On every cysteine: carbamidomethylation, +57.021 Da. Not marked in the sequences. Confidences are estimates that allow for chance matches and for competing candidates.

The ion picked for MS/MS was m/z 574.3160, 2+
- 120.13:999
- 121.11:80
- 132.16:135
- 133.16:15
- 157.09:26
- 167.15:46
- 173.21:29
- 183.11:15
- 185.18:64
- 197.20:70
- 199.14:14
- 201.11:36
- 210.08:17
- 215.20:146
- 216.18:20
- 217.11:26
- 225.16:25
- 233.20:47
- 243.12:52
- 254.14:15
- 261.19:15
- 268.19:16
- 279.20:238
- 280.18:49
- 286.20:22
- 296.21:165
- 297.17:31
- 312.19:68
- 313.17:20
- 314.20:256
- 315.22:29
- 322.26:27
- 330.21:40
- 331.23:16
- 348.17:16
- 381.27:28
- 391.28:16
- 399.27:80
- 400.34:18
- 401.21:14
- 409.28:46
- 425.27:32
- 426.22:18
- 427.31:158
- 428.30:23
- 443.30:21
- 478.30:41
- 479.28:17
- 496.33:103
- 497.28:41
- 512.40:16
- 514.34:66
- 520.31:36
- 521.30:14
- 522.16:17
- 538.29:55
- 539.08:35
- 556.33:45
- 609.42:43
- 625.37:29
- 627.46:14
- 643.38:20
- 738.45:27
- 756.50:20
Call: ELPSEISIFL (very high)
Molecular formula: C54H86N10O17; Share of listed intensity explained: 53%; Bond coverage: 5 of 9; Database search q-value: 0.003; Precursor neutral mass: 1146.617 Da; Peptide ends: one end was not made by the enzyme
Fragment ions: 132.16 y1 +L, 279.20 y2 +F, 243.12 b2 +EL, 427.31 b4 +PS, 556.33 b5 +E, 225.16 b2-H2O, 322.26 b3-H2O, 409.28 b4-H2O, 538.29 b5-H2O, 738.45 b7-H2O, 215.20 a2, 312.19 a3, 399.27 a4, 120.13 F immonium, 428.30 b4 13C

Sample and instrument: Digestion: trypsin. Fragmentation was done with HCD. Low-resolution MS/MS; allow 0.5 m/z on fragment masses.